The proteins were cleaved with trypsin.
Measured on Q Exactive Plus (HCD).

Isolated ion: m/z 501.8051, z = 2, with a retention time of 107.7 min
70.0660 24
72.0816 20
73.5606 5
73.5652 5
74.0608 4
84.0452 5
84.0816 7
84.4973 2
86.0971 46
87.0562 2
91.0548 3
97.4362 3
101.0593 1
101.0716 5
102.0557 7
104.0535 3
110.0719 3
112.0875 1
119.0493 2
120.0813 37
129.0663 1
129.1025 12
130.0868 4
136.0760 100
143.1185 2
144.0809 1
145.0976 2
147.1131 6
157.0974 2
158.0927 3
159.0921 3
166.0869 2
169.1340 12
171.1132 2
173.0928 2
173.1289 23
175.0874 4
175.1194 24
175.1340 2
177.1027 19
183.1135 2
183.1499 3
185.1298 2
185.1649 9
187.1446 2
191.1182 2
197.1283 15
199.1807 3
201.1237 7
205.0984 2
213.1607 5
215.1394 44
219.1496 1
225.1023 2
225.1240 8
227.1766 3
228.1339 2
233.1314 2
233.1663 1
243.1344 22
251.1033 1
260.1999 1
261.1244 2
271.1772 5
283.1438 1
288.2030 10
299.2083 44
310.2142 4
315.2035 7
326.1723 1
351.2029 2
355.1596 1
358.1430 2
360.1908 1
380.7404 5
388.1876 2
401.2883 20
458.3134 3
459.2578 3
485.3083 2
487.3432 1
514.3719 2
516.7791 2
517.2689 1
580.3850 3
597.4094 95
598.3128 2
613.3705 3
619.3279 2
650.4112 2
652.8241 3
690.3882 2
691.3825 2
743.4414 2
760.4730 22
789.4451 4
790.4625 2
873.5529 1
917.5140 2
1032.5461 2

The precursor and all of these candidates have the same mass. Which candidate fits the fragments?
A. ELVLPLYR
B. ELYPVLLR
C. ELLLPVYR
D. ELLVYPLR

B. Totals of matched b and y ions: 5 for A, 9 for B, 5 for C and 6 for D.

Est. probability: 0.99
Annotation: {"175.1194": "y1+", "288.2030": "y2+", "401.2883": "y3+", "597.4094": "y5+", "299.2083": "y5++", "760.4730": "y6+", "380.7404": "y6++", "873.5529": "y7+", "243.1344": "b2+", "158.0927": "y1-NH3+", "271.1772": "y2-NH3+", "580.3850": "y5-NH3+", "743.4414": "y6-NH3+", "225.1240": "b2-H2O+", "388.1876": "b3-H2O+", "102.0557": "a1+", "215.1394": "a2+", "169.1340": "int(PV-CO)", "185.1649": "int(VL-CO)", "197.1283": "int(PV)", "199.1807": "int(LL-CO)", "213.1607": "int(VL)", "227.1766": "int(LL)", "261.1244": "int(YP)", "310.2142": "int(PVL)", "360.1908": "int(YPV)", "70.0660": "P immonium", "72.0816": "V immonium", "84.0452": "E-H2O immonium", "86.0971": "L/I immonium", "112.0875": "R-NH3 immonium", "136.0760": "Y immonium"}